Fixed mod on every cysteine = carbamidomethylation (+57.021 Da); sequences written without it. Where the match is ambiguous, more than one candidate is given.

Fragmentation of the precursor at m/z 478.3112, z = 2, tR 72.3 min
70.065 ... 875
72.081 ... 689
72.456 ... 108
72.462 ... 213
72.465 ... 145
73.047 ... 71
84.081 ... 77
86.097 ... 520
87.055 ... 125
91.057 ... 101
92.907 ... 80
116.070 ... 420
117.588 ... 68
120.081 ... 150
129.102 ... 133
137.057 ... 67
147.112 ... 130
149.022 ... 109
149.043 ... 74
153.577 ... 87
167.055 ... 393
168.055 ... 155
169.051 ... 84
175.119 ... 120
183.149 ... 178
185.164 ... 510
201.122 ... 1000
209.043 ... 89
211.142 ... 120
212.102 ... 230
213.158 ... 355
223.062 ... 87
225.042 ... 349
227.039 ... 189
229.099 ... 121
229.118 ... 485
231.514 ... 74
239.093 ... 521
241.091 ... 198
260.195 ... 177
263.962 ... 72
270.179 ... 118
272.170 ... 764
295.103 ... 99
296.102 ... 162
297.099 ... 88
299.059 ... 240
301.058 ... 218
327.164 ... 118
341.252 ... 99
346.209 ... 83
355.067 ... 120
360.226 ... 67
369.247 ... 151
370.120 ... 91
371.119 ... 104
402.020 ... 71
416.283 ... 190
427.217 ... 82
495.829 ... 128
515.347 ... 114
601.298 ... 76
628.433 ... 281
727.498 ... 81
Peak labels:
y1 +K: 147.112
y2 +L: 260.195
y4 +GV: 416.283
y5 +V: 515.347
y6 +L: 628.433
y7 +V: 727.498
b2 +DL: 229.118
y1-H2O: 129.102
y3-H2O: 341.252
a2: 201.122
internal LVG: 270.179
internal VLVG: 369.247
immonium V: 72.081
immonium K-NH3: 84.081
immonium L/I: 86.097
Matches:
#1 DLVLVGVLK | 99%
Modified residues: none; Molecular formula: C45H82N10O12; Mass error: -3.7 ppm; Intensity explained: 32%; Backbone bonds with an ion: 6 of 8; Taxon: Nitrospira moscoviensis

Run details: Sample from Nitrospira moscoviensis. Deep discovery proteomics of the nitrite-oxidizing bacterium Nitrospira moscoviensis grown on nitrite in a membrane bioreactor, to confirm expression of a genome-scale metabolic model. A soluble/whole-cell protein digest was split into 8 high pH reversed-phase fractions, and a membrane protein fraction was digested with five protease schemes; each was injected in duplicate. Sample details: run type: fraction series; strain: M-1; genome: NZ_CP011801.1; material: cells; medium: NOB mineral salts medium with nitrite; setting: membrane bioreactor, steady state; extract: soluble protein fraction, high pH reversed-phase fractionated; fraction: high pH fraction 5. The peptides result from digestion with trypsin. The peptides were measured on Q Exactive.